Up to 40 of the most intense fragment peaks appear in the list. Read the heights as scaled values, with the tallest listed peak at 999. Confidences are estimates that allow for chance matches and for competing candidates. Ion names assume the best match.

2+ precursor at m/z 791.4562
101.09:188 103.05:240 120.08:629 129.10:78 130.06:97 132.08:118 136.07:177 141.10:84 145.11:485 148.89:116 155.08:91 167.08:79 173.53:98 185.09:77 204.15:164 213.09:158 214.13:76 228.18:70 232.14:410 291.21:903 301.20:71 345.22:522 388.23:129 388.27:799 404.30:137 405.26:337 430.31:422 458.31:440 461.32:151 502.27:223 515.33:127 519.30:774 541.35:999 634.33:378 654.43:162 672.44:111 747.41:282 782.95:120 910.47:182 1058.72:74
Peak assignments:
mz,ion
291.21,y1
405.26,y2
519.30,y3
634.33,y4
747.41,y5
910.47,y6
232.14,b1
345.22,b2
458.31,b3
672.44,b5
388.23,y2-NH3
502.27,y3-NH3
541.35,b4-H2O
654.43,b5-H2O
204.15,a1
430.31,a3
782.95,parent-NH3++
136.07,imm. Y
145.11,tag ion
Interpretation: [iTRAQ4plex]-SLLTLYLDNNK[iTRAQ4plex]
How sure: very strong
Monoisotopic mass: 1580.9017 Da | Error: -2.5 ppm | Matched intensity: 67% | Bonds covered: 9 of 10 | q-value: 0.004 | Species: Homo sapiens | Termini: one end was not made by the enzyme

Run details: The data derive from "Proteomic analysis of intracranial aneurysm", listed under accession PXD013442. Organism of origin: Homo sapiens. Conditions of this sample: material: brain vessel tissue; groups in itraq mix: control and three intracranial aneurysm subgroups (pooled). The proteins were cleaved with trypsin. Recorded with HCD fragmentation (instrument: LTQ Orbitrap).